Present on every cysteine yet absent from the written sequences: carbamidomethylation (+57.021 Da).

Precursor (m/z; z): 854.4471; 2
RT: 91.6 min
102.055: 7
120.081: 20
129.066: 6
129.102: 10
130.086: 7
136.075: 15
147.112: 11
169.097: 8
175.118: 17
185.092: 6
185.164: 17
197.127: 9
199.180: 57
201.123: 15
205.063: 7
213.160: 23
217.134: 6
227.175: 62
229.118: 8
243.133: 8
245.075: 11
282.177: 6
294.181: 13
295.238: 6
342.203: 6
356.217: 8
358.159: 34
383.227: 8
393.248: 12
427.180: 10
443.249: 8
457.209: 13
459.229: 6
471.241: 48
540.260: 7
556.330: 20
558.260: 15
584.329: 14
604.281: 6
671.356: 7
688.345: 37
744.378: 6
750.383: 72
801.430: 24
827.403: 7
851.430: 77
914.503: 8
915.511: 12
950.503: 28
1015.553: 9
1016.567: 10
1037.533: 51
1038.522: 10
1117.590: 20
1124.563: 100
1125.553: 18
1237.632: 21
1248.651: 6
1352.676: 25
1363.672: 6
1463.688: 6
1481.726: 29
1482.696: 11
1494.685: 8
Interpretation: LLEDLSSVTPMEVFK 99%
Modified residues: none; Chemical formula: C77H126N16O25S; Matched intensity: 68%; Backbone bonds with an ion: 11 of 14
What each peak is: y1 at 147.112 | y2 at 294.181 | y3 at 393.248 | y6 at 750.383 | y7 at 851.430 | y8 at 950.503 | y9 at 1037.533 | y10 at 1124.563 | y11 at 1237.632 | y12 at 1352.676 | y13 at 1481.726 | b2 at 227.175 | b3 at 356.217 | b4 at 471.241 | b5 at 584.329 | b6 at 671.356 | y1-H2O at 129.102 | y1-NH3 at 130.086 | y13-H2O at 1463.688 | a2 at 199.180 | a4 at 443.249 | a5 at 556.330 | LS internal at 201.123 | DL internal at 229.118 | LE internal at 243.133 | ED internal at 245.075 | LED internal at 358.159 | PMEV internal at 457.209 | PMEVF internal at 604.281 | imm. E at 102.055 | imm. F at 120.081

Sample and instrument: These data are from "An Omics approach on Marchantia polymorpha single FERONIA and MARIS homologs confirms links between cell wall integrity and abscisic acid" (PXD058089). The sample was taken from Marchantia polymorpha. The sample: run type: fraction series; material: thallus with rhizoids; pooled conditions: Tak-1, Tak-2, Mpfer-1, Mpmri-1; extract: strong cation exchange fractionation; fraction: SCX fraction 7. Digest: trypsin. Fragmentation was carried out by HCD, with Q Exactive Plus as the instrument.